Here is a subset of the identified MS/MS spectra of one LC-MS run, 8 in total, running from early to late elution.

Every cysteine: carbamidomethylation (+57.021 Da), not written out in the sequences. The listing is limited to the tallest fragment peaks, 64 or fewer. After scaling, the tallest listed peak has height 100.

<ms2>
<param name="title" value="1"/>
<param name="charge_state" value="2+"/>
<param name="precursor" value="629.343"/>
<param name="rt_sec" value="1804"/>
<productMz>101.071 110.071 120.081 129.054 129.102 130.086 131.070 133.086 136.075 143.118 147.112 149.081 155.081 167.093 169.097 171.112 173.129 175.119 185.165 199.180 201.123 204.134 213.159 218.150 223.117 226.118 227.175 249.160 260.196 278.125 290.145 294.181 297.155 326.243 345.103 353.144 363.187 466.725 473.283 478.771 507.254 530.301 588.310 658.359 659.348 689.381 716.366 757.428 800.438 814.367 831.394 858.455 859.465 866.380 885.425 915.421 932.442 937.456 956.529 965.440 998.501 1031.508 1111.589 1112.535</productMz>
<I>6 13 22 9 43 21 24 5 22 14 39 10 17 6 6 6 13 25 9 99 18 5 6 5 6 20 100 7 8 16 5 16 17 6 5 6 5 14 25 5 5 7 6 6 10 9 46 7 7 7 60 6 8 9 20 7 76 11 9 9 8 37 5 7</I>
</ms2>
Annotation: {"y1 +R": 175.12, "y4 +NAL": 473.28, "y5 +D": 588.31, "y6 +A": 659.35, "y7 +G": 716.37, "y8 +N[Deamidated]": 831.39, "y9 +T": 932.44, "y9^2": 466.73, "y10 +V": 1031.51, "b2 +LL": 227.18, "b3 +V": 326.24, "y8-17": 814.37, "y9-17": 915.42, "y10-18^2": 507.25, "a2": 199.18, "int VT-28": 173.13, "int LV-28": 185.17, "int VT": 201.12, "int LV": 213.16}
Call: LLVTN[Deamidated]GADNALR
Confidence in the match: confident
Protein match: WD repeat-containing protein 36 (WDR36, Q8NI36) | Precursor neutral mass: 1256.671 Da

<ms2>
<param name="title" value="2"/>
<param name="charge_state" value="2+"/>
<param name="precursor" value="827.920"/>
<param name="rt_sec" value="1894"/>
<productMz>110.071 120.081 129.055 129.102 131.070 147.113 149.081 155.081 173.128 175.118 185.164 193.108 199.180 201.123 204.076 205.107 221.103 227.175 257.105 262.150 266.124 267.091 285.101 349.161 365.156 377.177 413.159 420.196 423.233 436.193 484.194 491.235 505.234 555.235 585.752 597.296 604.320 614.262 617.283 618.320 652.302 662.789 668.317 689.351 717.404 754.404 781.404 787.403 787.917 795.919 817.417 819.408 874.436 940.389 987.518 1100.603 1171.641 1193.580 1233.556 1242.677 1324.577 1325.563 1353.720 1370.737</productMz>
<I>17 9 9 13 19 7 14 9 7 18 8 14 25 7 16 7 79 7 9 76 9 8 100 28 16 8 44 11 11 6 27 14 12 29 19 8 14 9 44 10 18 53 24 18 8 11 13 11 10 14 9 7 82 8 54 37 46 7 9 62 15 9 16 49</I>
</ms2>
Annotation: {"y1 +R": 175.12, "y2 +S": 262.15, "y3 +D": 377.18, "y4 +Q": 505.23, "y5 +L": 618.32, "y6 +A": 689.35, "y7 +Q": 817.42, "y8 +G": 874.44, "y9 +L": 987.52, "y10 +L": 1100.60, "y11 +A": 1171.64, "y12 +A": 1242.68, "y13 +Q": 1370.74, "y14^2 +H": 754.40, "b2 +M[Oxidation]H": 285.10, "b3 +Q": 413.16, "b4 +A": 484.19, "b5 +A": 555.24, "b6 +L": 668.32, "b7 +L": 781.40, "y13-17": 1353.72, "b2-64": 221.10, "b2-18": 267.09, "b3-64": 349.16, "b4-64": 420.20, "b5-64": 491.24, "b6-64": 604.32, "b7-64": 717.40, "a2": 257.11, "precursor-64^2": 795.92, "precursor-17^2": 819.41, "int LL-28": 199.18, "int LL": 227.18, "int HQ": 266.12, "immonium H": 110.07}
Call: M[Oxidation]HQAALLGQALQDSR
Confidence in the match: confident
Protein match: Thioredoxin reductase 1, cytoplasmic (TXNRD1, Q16881) | Precursor neutral mass: 1653.825 Da

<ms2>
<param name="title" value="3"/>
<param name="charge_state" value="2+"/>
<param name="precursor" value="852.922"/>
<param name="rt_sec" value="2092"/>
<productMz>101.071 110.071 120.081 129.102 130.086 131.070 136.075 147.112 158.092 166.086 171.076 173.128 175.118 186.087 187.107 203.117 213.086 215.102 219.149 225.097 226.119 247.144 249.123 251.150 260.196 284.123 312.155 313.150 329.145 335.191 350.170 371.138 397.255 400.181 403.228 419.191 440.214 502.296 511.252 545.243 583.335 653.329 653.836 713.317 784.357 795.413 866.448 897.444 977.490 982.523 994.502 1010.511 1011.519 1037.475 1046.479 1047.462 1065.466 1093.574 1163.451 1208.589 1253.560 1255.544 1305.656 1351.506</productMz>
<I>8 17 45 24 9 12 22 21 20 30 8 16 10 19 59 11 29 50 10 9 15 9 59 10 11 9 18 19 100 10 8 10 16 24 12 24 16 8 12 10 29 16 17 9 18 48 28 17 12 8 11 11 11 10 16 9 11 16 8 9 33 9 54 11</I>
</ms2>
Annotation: {"y1 +K": 147.11, "y2 +L": 260.20, "y3 +H": 397.26, "y4 +W": 583.34, "y6 +PD": 795.41, "y7 +A": 866.45, "y8 +Q": 994.50, "y9 +V": 1093.57, "y11 +PD": 1305.66, "y11^2": 653.33, "b2 +DV": 215.10, "b3 +N": 329.15, "b4 +A": 400.18, "y1-18": 129.10, "y1-17": 130.09, "y8-17": 977.49, "a2": 187.11, "int NA-28": 158.09, "int NA": 186.09, "int PD": 213.09, "int HL": 251.15, "int APD": 284.12, "int PDV": 312.16, "int PDVQ": 440.21, "int PDVQA": 511.25, "immonium Q": 101.07, "immonium H": 110.07, "y11^2 isotope": 653.84}
Call: DVNAPDVQAPDWHLK
Confidence in the match: confident
Protein match: Neuroblast differentiation-associated protein AHNAK (AHNAK, Q09666) | Precursor neutral mass: 1703.829 Da

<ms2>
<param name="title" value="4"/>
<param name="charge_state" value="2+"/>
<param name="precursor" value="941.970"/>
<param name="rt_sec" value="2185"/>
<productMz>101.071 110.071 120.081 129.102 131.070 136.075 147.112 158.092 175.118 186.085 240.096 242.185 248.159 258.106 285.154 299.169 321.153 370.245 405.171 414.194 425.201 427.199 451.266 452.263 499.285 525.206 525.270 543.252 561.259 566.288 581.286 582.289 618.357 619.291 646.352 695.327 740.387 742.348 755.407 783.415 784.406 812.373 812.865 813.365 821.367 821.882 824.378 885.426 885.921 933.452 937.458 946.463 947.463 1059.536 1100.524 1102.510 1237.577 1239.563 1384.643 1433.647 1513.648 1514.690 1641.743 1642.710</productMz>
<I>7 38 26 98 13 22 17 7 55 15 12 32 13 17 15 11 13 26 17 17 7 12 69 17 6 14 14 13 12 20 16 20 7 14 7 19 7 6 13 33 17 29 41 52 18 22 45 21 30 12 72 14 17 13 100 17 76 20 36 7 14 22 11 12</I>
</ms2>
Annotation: {"y1 +R": 175.12, "y3 +LY": 451.27, "y4 +D": 566.29, "y5 +E": 695.33, "y6 +E": 824.38, "y7 +I": 937.46, "y8 +Y": 1100.52, "y9 +H": 1237.58, "y9^2": 619.29, "y10 +F": 1384.64, "y12 +QE": 1641.74, "y12^2": 821.37, "y13^2 +K": 885.43, "b2 +LK": 242.19, "b3 +Q": 370.25, "b4 +E": 499.29, "b5 +F": 646.35, "b6 +H": 783.42, "b7 +Y": 946.46, "b8 +I": 1059.54, "y1-17": 158.09, "y2-17": 321.15, "y12-18^2": 812.37, "y12-17^2": 812.87, "a5": 618.36, "precursor-17^2": 933.45, "int QE-18": 240.10, "int QE": 258.11, "int HYIE": 543.25, "immonium Q": 101.07, "immonium H": 110.07, "immonium F": 120.08, "immonium Y": 136.08, "y12-17^2 isotope": 813.37, "y13^2 isotope": 885.92}
Call: LKQEFHYIEEDLYR
Confidence in the match: confident
Protein match: Golgin subfamily A member 5 (GOLGA5, Q8TBA6) | Precursor neutral mass: 1881.925 Da

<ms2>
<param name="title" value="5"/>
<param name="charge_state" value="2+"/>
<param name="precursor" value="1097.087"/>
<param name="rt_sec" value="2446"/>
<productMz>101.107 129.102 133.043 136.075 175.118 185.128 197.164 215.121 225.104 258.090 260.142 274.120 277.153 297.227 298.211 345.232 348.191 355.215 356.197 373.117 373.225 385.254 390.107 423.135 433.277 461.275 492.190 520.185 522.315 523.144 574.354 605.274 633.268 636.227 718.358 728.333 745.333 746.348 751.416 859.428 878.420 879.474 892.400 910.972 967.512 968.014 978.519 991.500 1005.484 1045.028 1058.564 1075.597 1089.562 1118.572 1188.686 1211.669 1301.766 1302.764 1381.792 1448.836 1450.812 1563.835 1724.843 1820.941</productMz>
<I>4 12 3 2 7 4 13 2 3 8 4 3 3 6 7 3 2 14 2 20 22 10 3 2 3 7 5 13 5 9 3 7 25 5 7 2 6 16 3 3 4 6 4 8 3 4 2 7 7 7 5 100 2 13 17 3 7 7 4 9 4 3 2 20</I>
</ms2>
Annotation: {"y1 +R": 175.12, "y3 +PI": 385.25, "y4 +H": 522.32, "y6 +TQ": 751.42, "y7 +Q": 879.47, "y9 +PV": 1075.60, "y10 +I": 1188.69, "y11 +L": 1301.77, "y12 +F": 1448.84, "y15 +PCD": 1820.94, "y15^2": 910.97, "y16^2 +I": 967.51, "b2 +KM": 260.14, "b3 +I": 373.23, "b6 +PCD": 745.33, "b7 +F": 892.40, "b8 +L": 1005.48, "b9 +I": 1118.57, "y9-17": 1058.56, "b3-18": 355.22, "b3-17": 356.20, "a1": 101.11, "a3": 345.23, "int PC": 258.09, "int PCD": 373.12, "int CDF": 423.14, "int PCDF": 520.19, "int PCDFL": 633.27, "int PCDFLI": 746.35, "immonium C(cam)": 133.04, "y16^2 isotope": 968.01, "y11 isotope": 1302.76}
Call: KMIPCDFLIPVQTQHPIR
Confidence in the match: confident
Protein match: Glucose-6-phosphate isomerase (GPI, P06744) | Precursor neutral mass: 2192.159 Da

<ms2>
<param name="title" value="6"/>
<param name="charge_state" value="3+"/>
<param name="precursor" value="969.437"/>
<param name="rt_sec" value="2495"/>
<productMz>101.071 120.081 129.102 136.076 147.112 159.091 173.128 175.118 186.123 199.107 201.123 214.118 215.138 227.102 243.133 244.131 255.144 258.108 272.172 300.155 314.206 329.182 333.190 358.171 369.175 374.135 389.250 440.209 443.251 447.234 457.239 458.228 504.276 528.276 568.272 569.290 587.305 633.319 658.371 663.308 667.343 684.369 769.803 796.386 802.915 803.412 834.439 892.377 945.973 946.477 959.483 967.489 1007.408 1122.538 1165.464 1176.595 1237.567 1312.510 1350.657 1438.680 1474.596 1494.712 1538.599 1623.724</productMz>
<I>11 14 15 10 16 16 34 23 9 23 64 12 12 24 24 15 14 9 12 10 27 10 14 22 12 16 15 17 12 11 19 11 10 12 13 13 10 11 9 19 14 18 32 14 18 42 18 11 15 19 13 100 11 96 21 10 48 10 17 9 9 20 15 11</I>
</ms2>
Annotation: {"y1 +K": 147.11, "y2 +W": 333.19, "y3 +N": 447.23, "y5 +SE": 663.31, "y7 +ND": 892.38, "y8 +D": 1007.41, "y10 +GT": 1165.46, "y11 +M[Oxidation]": 1312.51, "y13 +PE": 1538.60, "y13^2": 769.80, "b3 +SGV": 244.13, "b4 +N": 358.17, "b5 +V": 457.24, "b6 +A": 528.28, "b8 +GV": 684.37, "y1-18": 129.10, "y13-64": 1474.60, "b5-17": 440.21, "b7-17": 568.27, "b8-17": 667.34, "int SLQ": 329.18, "int PEM[Oxidation]": 374.14, "immonium Q": 101.07, "immonium W": 159.09}
Call: SGVNVAGVSLQELNPEM[Oxidation]GTDNDSENWK
Confidence in the match: confident
Protein match: L-lactate dehydrogenase B chain (LDHB, P07195) | Precursor neutral mass: 2905.289 Da

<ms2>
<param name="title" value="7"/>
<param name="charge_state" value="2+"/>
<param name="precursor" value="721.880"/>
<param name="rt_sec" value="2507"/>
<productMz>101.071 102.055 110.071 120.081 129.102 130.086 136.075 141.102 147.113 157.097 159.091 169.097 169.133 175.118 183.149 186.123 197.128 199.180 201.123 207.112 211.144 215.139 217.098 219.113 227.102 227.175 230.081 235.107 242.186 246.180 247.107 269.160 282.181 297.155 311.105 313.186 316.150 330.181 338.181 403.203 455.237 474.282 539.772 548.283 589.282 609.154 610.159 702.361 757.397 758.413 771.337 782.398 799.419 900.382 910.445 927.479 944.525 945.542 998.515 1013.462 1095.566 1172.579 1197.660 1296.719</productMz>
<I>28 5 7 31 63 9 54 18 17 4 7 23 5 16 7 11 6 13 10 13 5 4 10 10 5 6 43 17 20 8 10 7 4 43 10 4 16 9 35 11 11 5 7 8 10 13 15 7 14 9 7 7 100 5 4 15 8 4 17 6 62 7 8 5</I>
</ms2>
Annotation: {"y1 +R": 175.12, "y3 +NN": 403.20, "y4 +W": 589.28, "y5 +L": 702.36, "y6 +P": 799.42, "y7 +Q": 927.48, "y8 +A": 998.52, "y9 +P": 1095.57, "y9^2": 548.28, "b2 +FS": 235.11, "y6-17": 782.40, "y7-17": 910.45, "y9-17^2": 539.77, "b2-18": 217.10, "b3-18": 330.18, "a2": 207.11, "int LPA": 282.18, "int PAQ": 297.16, "immonium Q": 101.07, "immonium F": 120.08, "immonium W": 159.09}
Call: FSLPAQPLWNNR
Confidence in the match: confident
Protein match: Double-strand-break repair protein rad21 homolog (RAD21, O60216) | Precursor neutral mass: 1441.745 Da

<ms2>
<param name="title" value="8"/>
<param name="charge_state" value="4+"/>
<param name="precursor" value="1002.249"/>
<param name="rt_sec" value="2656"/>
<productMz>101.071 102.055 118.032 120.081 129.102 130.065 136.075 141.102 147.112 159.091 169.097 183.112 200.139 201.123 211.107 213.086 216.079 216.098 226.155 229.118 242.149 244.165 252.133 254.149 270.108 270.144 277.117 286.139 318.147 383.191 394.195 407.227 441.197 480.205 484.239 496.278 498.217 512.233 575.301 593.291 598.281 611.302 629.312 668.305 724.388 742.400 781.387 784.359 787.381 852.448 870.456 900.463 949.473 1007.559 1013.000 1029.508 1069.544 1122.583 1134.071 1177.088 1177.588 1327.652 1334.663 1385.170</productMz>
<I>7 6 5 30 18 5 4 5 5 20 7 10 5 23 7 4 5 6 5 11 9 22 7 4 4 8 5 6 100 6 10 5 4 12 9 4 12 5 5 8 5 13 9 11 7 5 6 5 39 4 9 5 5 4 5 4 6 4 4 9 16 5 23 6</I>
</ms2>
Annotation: {"y1 +K": 147.11, "y2 +P": 244.17, "y3 +Y": 407.23, "y5 +CT": 668.31, "y6 +I": 781.39, "y8 +LL": 1007.56, "y9 +D": 1122.58, "y11 +PD": 1334.66, "y17^2": 1013.00, "y18^2 +I": 1069.54, "y20^2 +SQ": 1177.09, "b2 +EV": 229.12, "b6": 629.31, "b7 +L": 742.40, "b8 +Q": 870.46, "y1-18": 129.10, "y2-18": 226.16, "b2-18": 211.11, "b5-18": 498.22, "b6-18": 611.30, "b7-18": 724.39, "b8-18": 852.45, "b24-18^2": 1327.65, "a1": 102.06, "a2": 201.12, "int PA-28": 141.10, "int PA": 169.10, "int AK": 200.14, "int PD": 213.09, "int SQ": 216.10, "int LQ": 242.15, "int PAT-18": 252.13, "int PAT": 270.14, "int FE": 277.12, "int VEG": 286.14, "int PDDL": 441.20, "int PATVD": 484.24, "int PATVDN": 598.28, "immonium Q": 101.07, "immonium F": 120.08, "immonium Y": 136.08, "immonium W": 159.09, "y20^2 isotope": 1177.59}
Call: EVEGTLLQPATVDNWSQIQSFEAKPDDLLICTYPK
Confidence in the match: fairly confident
Protein match: Sulfotransferase 1C2 (SULT1C2, O00338) | Precursor neutral mass: 4004.967 Da

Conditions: The sample originates from Homo sapiens. Precursors were fragmented using HCD.